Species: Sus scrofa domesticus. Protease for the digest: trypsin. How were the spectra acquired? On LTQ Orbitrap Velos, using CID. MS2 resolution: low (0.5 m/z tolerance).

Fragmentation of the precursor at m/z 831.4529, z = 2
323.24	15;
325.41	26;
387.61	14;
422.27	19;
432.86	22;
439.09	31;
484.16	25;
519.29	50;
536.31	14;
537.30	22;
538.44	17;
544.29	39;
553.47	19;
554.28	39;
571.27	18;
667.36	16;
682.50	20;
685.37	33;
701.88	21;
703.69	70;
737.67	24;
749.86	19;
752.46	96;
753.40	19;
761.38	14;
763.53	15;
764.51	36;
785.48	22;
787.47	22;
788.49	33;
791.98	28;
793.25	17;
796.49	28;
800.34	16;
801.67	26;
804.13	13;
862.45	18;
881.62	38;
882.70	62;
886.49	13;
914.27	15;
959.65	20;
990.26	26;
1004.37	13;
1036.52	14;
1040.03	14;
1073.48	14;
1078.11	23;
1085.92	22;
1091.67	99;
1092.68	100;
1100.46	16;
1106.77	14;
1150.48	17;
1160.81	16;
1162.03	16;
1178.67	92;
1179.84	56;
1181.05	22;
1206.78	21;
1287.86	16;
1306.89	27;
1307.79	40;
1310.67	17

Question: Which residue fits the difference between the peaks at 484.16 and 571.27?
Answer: They sit 87.11 apart, and that matches serine (S) (residue mass 87.03).

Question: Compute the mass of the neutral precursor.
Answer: 1660.891 Da, found by subtracting 1.00728 from the m/z and multiplying the difference by 2.

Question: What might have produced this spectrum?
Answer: VANAQSPLPVFVYTR (prob. 99%)

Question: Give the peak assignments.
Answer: [(422.27, "y3-17"), (439.09, "y3"), (484.16, "b5"), (554.28, "b6-17"), (571.27, "b6"), (667.36, "y5-18"), (685.37, "y5"), (763.53, "b8-18"), (881.62, "y7"), (959.65, "b10-18"), (1091.67, "y9"), (1178.67, "y10"), (1179.84, "y10 M+1"), (1306.89, "y11")]

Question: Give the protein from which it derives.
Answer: Hyaluronidase (SPAM1, A0A8D0XRK2), residues 291 to 305.

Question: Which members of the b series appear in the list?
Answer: b5 and b6.

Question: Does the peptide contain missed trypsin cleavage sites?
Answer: No site was missed.

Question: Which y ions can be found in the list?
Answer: y3, y5, y7, y9, y10 and y11.